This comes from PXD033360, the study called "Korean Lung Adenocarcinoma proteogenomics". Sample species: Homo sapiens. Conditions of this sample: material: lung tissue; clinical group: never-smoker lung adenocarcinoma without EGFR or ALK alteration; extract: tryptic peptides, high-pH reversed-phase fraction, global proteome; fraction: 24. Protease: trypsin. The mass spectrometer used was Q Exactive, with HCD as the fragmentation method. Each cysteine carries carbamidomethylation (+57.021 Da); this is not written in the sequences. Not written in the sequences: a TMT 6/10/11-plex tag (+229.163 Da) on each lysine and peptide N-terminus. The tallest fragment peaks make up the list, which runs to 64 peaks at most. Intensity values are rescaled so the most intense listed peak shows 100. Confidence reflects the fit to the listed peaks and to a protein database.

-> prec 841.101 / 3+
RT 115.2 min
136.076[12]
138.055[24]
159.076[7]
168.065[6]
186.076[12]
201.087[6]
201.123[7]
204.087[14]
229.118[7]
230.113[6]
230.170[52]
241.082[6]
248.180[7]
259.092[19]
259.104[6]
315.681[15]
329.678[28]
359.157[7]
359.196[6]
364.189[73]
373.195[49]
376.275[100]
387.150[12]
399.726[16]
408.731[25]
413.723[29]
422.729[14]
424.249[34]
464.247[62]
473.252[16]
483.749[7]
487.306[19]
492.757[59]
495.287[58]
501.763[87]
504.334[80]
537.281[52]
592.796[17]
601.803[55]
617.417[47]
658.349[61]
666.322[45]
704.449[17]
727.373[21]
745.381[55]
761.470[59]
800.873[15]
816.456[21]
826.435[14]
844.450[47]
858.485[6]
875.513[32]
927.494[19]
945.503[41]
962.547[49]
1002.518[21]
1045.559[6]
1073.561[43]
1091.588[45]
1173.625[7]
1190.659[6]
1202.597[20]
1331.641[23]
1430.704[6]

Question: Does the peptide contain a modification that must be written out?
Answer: None.

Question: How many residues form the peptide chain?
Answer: It has 20 residues.

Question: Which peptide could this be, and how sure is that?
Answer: GHAYSVTGAEEVESNGSLQK
Reliability: 99%

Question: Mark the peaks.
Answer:
136.076 → imm(Y)
159.076 → int TG
201.087 → int AE
201.123 → int VT
229.118 → int EV
230.113 → int TGA
230.170 → intact tag
241.082 → int EE-H2O
259.092 → int EE
259.104 → int SNG
329.678 → b_4++
359.157 → int TGAE
364.189 → b_5-H2O++
373.195 → b_5++
376.275 → y_1+
387.150 → int GAEE
413.723 → b_6-H2O++
422.729 → b_6++
424.249 → b_2+
464.247 → b_7-H2O++
473.252 → b_7++
487.306 → y_2-NH3+
492.757 → b_8-H2O++
495.287 → b_3+
501.763 → b_8++
504.334 → y_2+
537.281 → b_9++
592.796 → b_10-H2O++
601.803 → b_10++
617.417 → y_3+
658.349 → b_4+
666.322 → b_11++
704.449 → y_4+
727.373 → b_5-H2O+
745.381 → b_5+
761.470 → y_5+
816.456 → a_6+
826.435 → b_6-H2O+
844.450 → b_6+
858.485 → y_6-NH3+
875.513 → y_6+
927.494 → b_7-H2O+
945.503 → b_7+
962.547 → y_7+
1002.518 → b_8+
1045.559 → a_9+
1073.561 → b_9+
1091.588 → y_8+
1173.625 → y_9-NH3+
1190.659 → y_9+
1202.597 → b_10+
1331.641 → b_11+
1430.704 → b_12+

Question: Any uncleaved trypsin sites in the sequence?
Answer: No site was missed.